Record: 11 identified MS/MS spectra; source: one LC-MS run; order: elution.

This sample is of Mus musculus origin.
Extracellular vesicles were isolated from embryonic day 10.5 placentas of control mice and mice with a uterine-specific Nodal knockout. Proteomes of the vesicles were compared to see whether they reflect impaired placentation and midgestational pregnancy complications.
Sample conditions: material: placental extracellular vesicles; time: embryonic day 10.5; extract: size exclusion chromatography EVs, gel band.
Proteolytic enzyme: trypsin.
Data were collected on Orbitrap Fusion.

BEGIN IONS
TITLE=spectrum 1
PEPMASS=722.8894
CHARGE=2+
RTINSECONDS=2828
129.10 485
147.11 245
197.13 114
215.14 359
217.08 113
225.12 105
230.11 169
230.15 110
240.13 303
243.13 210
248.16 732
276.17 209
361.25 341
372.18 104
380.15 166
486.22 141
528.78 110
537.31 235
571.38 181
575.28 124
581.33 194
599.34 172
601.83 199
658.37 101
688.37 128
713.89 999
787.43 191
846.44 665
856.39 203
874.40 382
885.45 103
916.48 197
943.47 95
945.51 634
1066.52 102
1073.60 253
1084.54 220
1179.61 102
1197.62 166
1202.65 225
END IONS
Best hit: ELEKVC[+58.0055]NPIITK (confidence 90%)
Peak identities: {"129.10": "y1-H2O", "147.11": "y1", "215.14": "a2", "225.12": "b2-H2O", "230.15": "y2-H2O", "243.13": "b2", "248.16": "y2", "361.25": "y3", "372.18": "b3", "486.22": "b8 2+", "537.31": "y9 2+", "571.38": "y5", "581.33": "b5-H2O", "599.34": "b5", "601.83": "y10 2+", "658.37": "y11 2+", "713.89": "precursor-H2O 2+", "846.44": "y7", "856.39": "b7-H2O", "874.40": "b7", "945.51": "y8", "1066.52": "b9-H2O", "1073.60": "y9", "1084.54": "b9", "1179.61": "b10-H2O", "1197.62": "b10", "1202.65": "y10"}

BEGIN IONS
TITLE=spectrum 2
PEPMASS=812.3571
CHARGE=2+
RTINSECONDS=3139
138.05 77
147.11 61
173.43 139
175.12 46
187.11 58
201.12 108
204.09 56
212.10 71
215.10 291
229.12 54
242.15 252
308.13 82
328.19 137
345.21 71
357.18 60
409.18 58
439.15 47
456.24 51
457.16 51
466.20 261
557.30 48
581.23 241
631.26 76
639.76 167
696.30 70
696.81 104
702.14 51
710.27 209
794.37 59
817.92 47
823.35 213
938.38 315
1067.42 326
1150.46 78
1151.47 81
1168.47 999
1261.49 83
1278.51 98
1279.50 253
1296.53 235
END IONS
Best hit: VDIQTEDLEDGTC[+58.0055]K (confidence 90%)
Peak identities: {"147.11": "y1", "187.11": "a2", "201.12": "DI-CO internal", "215.10": "b2", "229.12": "DI internal", "242.15": "IQ internal", "308.13": "y2", "328.19": "b3", "357.18": "DIQ internal", "409.18": "y3", "466.20": "y4", "557.30": "b5", "581.23": "y5", "639.76": "y11-H2O 2+", "696.30": "y12-H2O 2+", "696.81": "y12-H2O 2+ isotope", "710.27": "y6", "823.35": "y7", "938.38": "y8", "1067.42": "y9", "1150.46": "y10-H2O", "1151.47": "y10-H2O isotope", "1168.47": "y10", "1278.51": "y11-H2O", "1279.50": "y11-NH3", "1296.53": "y11"}

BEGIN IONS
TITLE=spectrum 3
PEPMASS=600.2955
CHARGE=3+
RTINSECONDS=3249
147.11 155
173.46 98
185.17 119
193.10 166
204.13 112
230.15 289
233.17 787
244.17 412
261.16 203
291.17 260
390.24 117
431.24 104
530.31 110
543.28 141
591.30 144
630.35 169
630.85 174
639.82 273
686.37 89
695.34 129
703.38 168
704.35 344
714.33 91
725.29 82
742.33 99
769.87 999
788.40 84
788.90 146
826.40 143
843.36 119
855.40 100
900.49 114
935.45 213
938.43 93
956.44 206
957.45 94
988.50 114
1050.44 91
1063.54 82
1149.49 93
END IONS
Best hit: FIMESGAKGC[+58.0055]EVVVSGK (confidence 90%)
Peak identities: {"147.11": "y1", "204.13": "y2", "233.17": "a2", "261.16": "b2", "291.17": "y3", "390.24": "y4", "639.82": "y13 2+", "695.34": "y14-H2O 2+", "704.35": "y14 2+", "769.87": "y15 2+", "826.40": "y16 2+", "935.45": "y9", "1063.54": "y10"}

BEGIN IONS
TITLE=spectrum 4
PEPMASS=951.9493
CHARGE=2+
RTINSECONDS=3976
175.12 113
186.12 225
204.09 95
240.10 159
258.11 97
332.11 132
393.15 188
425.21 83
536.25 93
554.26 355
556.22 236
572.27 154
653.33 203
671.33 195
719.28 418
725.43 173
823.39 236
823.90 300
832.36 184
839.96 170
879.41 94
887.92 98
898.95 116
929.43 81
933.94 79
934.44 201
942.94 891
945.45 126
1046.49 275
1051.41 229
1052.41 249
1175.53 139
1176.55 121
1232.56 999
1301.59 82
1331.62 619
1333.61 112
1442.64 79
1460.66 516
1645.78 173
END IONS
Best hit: EQGKEVGETLLYYGC[+58.0055]R (confidence 90%)
Peak identities: {"175.12": "y1", "186.12": "GK internal", "240.10": "b2-H2O", "258.11": "b2", "393.15": "y3", "425.21": "b4-H2O", "554.26": "b5-H2O", "556.22": "y4", "572.27": "b5", "653.33": "b6-H2O", "671.33": "b6", "719.28": "y5", "823.39": "y14 2+", "823.90": "y14 2+ isotope", "832.36": "y6", "942.94": "precursor-H2O 2+", "945.45": "y7", "1046.49": "y8", "1175.53": "y9", "1176.55": "y9 isotope", "1232.56": "y10", "1331.62": "y11", "1442.64": "y12-H2O", "1460.66": "y12", "1645.78": "y14"}

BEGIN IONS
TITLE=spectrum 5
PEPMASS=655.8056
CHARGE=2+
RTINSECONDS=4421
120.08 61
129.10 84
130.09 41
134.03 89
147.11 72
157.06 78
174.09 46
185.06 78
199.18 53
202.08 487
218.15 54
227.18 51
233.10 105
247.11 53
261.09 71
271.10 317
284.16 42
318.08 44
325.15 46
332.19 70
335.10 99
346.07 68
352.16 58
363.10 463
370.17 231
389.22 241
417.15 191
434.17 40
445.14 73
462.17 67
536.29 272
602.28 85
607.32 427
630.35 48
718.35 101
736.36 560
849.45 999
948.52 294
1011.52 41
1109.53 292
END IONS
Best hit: SNC[+58.0055]VLEAFGNAK (confidence 90%)
Peak identities: {"120.08": "F immonium", "129.10": "y1-H2O", "130.09": "y1-NH3", "147.11": "y1", "174.09": "a2", "185.06": "b2-NH3", "202.08": "b2", "218.15": "y2", "233.10": "C[+58.0055]V-CO internal", "261.09": "C[+58.0055]V internal", "332.19": "y3", "335.10": "a3", "346.07": "b3-NH3", "363.10": "b3", "389.22": "y4", "434.17": "a4", "445.14": "b4-NH3", "462.17": "b4", "536.29": "y5", "607.32": "y6", "718.35": "y7-H2O", "736.36": "y7", "849.45": "y8", "948.52": "y9", "1109.53": "y10"}

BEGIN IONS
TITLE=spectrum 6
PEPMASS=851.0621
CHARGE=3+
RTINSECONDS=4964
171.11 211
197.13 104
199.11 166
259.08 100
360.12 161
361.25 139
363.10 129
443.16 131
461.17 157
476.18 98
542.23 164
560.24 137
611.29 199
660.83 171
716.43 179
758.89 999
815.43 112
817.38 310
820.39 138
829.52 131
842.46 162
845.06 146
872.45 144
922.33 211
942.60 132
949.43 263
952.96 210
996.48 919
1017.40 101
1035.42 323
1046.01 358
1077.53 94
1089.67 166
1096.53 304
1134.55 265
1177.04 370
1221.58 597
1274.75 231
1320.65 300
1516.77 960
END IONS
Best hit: TPC[+58.0055]TVSC[+58.0055]NIPVVSGKEC[+58.0055]EEIIR (confidence 90%)
Peak identities: {"171.11": "a2", "197.13": "PV internal", "199.11": "b2", "259.08": "PC[+58.0055] internal", "360.12": "b3", "363.10": "SC[+58.0055]N internal", "443.16": "b4-H2O", "461.17": "b4", "476.18": "SC[+58.0055]NI internal", "542.23": "b5-H2O", "560.24": "b5", "611.29": "y10 2+", "660.83": "y11 2+", "758.89": "y13 2+", "815.43": "y14 2+", "817.38": "y21 3+", "820.39": "y6", "845.06": "precursor-H2O 3+", "872.45": "y15 2+", "922.33": "b8", "949.43": "y7", "952.96": "y16 2+", "996.48": "y17 2+", "1017.40": "b9-H2O", "1035.42": "b9", "1046.01": "y18 2+", "1077.53": "y8", "1096.53": "y19 2+", "1134.55": "y9", "1177.04": "y20 2+", "1221.58": "y10", "1320.65": "y11", "1516.77": "y13"}

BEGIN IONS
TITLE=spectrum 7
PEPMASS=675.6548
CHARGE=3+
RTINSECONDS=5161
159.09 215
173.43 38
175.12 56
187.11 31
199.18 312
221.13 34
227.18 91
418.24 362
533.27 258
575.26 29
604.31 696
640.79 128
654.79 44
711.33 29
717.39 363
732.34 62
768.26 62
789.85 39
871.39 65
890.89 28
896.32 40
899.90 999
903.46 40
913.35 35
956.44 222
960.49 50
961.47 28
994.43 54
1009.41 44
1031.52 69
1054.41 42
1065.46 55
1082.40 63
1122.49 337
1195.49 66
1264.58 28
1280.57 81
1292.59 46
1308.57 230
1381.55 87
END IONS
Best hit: LLGYDRC[+58.0055]DAGWLADGSVR (confidence 90%)
Peak identities: {"159.09": "W immonium", "175.12": "y1", "187.11": "SV internal", "199.18": "a2", "227.18": "b2", "418.24": "y4", "533.27": "y5", "604.31": "y6", "654.79": "b11 2+", "711.33": "b12 2+", "717.39": "y7", "732.34": "y13 2+", "789.85": "y14 2+", "871.39": "y15 2+", "890.89": "y16-H2O 2+", "899.90": "y16 2+", "903.46": "y8", "956.44": "y17 2+", "960.49": "y9", "994.43": "b8", "1031.52": "y10", "1065.46": "b9", "1122.49": "b10", "1280.57": "a11", "1308.57": "b11"}

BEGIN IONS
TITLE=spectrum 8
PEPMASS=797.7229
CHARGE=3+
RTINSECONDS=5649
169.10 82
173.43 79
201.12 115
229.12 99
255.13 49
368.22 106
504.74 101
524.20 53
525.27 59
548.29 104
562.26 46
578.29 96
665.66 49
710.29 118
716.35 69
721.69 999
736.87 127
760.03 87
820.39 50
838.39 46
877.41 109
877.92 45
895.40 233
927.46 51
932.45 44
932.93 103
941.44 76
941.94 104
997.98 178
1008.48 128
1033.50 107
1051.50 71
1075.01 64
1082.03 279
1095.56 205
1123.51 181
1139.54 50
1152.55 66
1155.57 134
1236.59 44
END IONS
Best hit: LDPALQDKC[+58.0055]LIDLGKWC[+58.0055]SEK (confidence 90%)
Peak identities: {"169.10": "PA internal", "201.12": "a2", "229.12": "b2", "504.74": "y8 2+", "524.20": "y4", "525.27": "PALQD internal", "562.26": "y9 2+", "578.29": "b10 2+", "710.29": "y5", "721.69": "y18 3+", "760.03": "y19 3+", "838.39": "y6", "877.41": "y14 2+", "877.92": "y14 2+ isotope", "895.40": "y7", "932.93": "y15-NH3 2+", "941.44": "y15 2+", "941.94": "y15 2+ isotope", "997.98": "y16 2+", "1008.48": "y8", "1033.50": "y17 2+", "1082.03": "y18 2+", "1123.51": "y9", "1139.54": "y19 2+", "1155.57": "b10", "1236.59": "y10"}

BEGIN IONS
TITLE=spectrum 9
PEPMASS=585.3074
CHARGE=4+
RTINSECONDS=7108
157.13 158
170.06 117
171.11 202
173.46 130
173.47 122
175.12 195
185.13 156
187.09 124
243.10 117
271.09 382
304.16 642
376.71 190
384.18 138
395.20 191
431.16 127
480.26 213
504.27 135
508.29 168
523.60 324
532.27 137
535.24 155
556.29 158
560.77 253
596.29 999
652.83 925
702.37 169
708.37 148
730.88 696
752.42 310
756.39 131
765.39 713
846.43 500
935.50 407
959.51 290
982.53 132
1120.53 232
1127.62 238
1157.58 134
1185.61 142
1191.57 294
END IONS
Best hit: VSHALAEGLGVIAC[+58.0055]IGEKLDER (confidence 90%)
Peak identities: {"157.13": "AL-CO internal", "171.11": "GL internal", "175.12": "y1", "185.13": "AL internal", "304.16": "y2", "395.20": "b4", "480.26": "y8 2+", "508.29": "b5", "532.27": "y4", "560.77": "y9 2+", "596.29": "y10 2+", "652.83": "y11 2+", "702.37": "y12 2+", "708.37": "b7", "730.88": "y13 2+", "765.39": "b8", "846.43": "y7", "935.50": "b10", "959.51": "y8", "1120.53": "y9", "1191.57": "y10"}

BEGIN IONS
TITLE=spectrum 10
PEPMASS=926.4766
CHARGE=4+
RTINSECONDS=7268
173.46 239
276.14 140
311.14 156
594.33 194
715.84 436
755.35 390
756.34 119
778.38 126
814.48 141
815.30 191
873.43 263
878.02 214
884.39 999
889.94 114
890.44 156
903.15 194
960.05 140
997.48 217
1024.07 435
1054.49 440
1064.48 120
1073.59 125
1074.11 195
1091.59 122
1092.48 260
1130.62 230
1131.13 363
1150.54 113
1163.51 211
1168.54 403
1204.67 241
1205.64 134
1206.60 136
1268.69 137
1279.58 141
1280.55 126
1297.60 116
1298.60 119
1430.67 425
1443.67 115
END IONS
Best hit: LNKPFLFDTKPLIVQYEVNFQNGIEC[+58.0055]GGAYVK (confidence 90%)
Peak identities: {"276.14": "FQ internal", "594.33": "y6", "755.35": "y7", "756.34": "y7 isotope", "878.02": "b15 2+", "884.39": "y8", "997.48": "y9", "1024.07": "b17 2+", "1054.49": "y10", "1073.59": "b18 2+", "1074.11": "b18 2+ isotope", "1130.62": "b19 2+", "1131.13": "b19 2+ isotope", "1150.54": "y11-H2O", "1168.54": "y11", "1204.67": "b10", "1279.58": "y12-NH3", "1443.67": "y13"}

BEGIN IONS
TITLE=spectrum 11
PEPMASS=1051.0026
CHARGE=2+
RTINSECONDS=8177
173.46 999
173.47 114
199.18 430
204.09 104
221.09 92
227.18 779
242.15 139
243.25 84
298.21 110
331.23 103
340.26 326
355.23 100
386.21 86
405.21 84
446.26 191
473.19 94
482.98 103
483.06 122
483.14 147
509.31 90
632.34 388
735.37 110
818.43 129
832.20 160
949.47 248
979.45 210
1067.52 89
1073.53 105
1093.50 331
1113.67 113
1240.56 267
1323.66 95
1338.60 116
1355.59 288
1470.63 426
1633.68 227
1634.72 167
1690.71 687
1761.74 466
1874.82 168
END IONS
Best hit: LLLAGYDDFNC[+58.0055]SVWDALK (confidence 90%)
Peak identities: {"199.18": "a2", "221.09": "GY internal", "227.18": "b2", "242.15": "LAG internal", "298.21": "LLA internal", "331.23": "y3", "340.26": "b3", "355.23": "LLAG internal", "405.21": "LAGY internal", "446.26": "y4", "632.34": "y5", "818.43": "y7", "979.45": "y8", "1093.50": "y9", "1240.56": "y10", "1355.59": "y11", "1470.63": "y12", "1633.68": "y13", "1690.71": "y14", "1761.74": "y15", "1874.82": "y16"}